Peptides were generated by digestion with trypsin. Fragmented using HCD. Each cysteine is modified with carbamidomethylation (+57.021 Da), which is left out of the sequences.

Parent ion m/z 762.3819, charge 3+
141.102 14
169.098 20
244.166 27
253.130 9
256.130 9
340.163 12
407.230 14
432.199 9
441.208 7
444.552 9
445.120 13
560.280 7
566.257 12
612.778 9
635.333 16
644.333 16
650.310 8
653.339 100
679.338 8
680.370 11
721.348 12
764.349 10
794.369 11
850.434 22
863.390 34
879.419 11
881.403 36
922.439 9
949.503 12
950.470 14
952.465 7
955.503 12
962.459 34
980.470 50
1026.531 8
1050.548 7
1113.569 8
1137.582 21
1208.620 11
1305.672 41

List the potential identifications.
LHDAELDSVPASTVNTEVYPK (0.99)

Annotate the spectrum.
y12^2+ at 653.339; b9 at 980.470; y12 at 1305.672; b8 at 881.403; b8-H2O at 863.390; b9-H2O at 962.459; y2 at 244.166; y7 at 850.434; y10 at 1137.582; internal PA at 169.098; y12-H2O^2+ at 644.333; y3 at 407.230; internal PA-CO at 141.102; y8 at 949.503; b5 at 566.257; b7 at 794.369; y11 at 1208.620; b8-H2O^2+ at 432.199; internal PAS at 256.130; b6 at 679.338; y9 at 1050.548; b8^2+ at 441.208